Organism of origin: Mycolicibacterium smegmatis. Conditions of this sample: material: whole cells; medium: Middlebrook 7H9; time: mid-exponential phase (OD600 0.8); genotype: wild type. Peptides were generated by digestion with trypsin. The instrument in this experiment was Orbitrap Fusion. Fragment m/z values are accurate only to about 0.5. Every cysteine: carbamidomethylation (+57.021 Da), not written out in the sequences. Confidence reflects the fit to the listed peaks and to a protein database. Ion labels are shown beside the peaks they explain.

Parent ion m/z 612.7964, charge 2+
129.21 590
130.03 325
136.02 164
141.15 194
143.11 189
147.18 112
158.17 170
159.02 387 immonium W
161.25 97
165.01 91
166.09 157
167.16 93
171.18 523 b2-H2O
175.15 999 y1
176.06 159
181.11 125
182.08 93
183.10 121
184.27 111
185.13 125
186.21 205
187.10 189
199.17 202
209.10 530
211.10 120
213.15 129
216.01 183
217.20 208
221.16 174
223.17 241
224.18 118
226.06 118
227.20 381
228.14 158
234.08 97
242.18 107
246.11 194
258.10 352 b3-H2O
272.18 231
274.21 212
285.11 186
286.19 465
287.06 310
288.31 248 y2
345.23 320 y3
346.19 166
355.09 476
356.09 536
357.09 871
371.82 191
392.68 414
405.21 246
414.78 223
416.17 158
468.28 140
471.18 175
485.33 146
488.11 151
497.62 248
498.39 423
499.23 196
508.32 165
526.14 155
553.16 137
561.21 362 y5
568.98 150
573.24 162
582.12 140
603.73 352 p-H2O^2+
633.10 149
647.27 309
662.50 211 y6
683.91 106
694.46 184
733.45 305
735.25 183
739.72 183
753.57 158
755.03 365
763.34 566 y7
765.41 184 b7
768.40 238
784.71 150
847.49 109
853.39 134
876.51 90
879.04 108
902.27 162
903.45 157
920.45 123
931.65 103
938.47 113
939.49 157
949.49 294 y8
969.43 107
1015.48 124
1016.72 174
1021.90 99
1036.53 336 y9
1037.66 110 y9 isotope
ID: STSWTTTDGLR
Confidence: 99%
Chemical formula: C51H81N15O20
Calculated mass: 1223.5782 Da
Explained intensity: 23%
Source protein: HAD-superfamily hydrolase, subfamily IIA (MSMEI_0846, I7G2K2)
Protein's organism: Mycolicibacterium smegmatis
Order taken from the database: S1-T2